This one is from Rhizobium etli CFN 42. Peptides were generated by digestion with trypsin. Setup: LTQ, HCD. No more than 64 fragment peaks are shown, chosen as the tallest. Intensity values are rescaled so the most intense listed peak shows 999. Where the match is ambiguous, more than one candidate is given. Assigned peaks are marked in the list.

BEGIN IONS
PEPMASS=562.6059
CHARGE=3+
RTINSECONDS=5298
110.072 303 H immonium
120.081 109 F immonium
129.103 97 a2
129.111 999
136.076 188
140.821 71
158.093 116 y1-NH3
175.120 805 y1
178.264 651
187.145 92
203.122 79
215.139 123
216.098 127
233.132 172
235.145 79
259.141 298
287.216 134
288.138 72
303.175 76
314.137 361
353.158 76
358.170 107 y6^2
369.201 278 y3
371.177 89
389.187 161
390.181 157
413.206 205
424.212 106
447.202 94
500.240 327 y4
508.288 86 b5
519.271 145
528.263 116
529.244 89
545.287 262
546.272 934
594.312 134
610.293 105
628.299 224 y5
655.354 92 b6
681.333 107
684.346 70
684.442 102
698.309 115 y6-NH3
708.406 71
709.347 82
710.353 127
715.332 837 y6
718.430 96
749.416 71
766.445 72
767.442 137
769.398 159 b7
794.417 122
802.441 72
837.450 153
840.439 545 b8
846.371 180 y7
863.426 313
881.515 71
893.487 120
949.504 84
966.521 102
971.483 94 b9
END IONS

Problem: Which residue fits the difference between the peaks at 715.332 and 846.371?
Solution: Observed 131.039, residue mass 131.040, matched to methionine (M).

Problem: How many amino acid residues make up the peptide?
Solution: A total of 15 residues.

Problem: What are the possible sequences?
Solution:
#1 GVTHLFNAMSQMGHR	99%

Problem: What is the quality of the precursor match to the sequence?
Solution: Theoretical m/z = 562.6048, thus error = +1.9 ppm.

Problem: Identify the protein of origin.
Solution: N-acetylglucosamine-6-phosphate deacetylase protein (nagA, Q2K305), residues 212 to 226.